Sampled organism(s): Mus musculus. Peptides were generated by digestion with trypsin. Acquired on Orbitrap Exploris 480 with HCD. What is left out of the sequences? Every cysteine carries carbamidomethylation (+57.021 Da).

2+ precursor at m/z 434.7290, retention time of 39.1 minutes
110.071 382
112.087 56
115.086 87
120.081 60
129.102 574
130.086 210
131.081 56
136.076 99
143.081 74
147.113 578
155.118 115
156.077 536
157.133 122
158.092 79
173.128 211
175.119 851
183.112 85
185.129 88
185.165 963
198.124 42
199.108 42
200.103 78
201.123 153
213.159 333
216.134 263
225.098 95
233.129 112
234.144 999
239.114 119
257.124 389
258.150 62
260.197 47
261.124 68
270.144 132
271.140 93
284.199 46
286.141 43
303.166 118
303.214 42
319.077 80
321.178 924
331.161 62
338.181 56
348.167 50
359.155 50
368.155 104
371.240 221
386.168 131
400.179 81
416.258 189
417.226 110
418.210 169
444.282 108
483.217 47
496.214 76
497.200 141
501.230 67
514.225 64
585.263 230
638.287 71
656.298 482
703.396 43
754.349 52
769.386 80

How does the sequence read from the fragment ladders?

Charge 2+ and m/z 434.7290 put the neutral mass of the precursor at 867.443 Da.

Stepping through the y ions from the C-terminus, beginning from water plus a proton (19.018):
y1 156.077: +137.059 = H
y2 257.124: +101.047 = T
y3 386.168: +129.044 = E
y4 514.225: +128.057 = Q
y5 585.263: +71.038 = A
y6 656.298: +71.035 = A
y7 769.386: +113.088 = L/I
Gap between the last y ion and the whole peptide (MH+): 99.06 = V

b series, reading in from the N-terminus, initial value a proton (1.007):
b2 213.159: +212.152 = a gap consistent with L/I + V
b3 284.199: +71.040 = A

The matching peptide is VLAAQETH; 867.445 Da is its calculated mass. Note that the steps do not separate L from I.

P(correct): 99%
Assigned peaks:
156.077,y1 +H
257.124,y2 +T
386.168,y3 +E
514.225,y4 +Q
585.263,y5 +A
656.298,y6 +A
769.386,y7 +L
213.159,b2 +VL
284.199,b3 +A
239.114,y2-H2O
368.155,y3-H2O
496.214,y4-H2O
497.200,y4-NH3
638.287,y6-H2O
185.165,a2
271.140,internal-AAQ
359.155,internal-QET
400.179,internal-AAQE
110.071,immonium H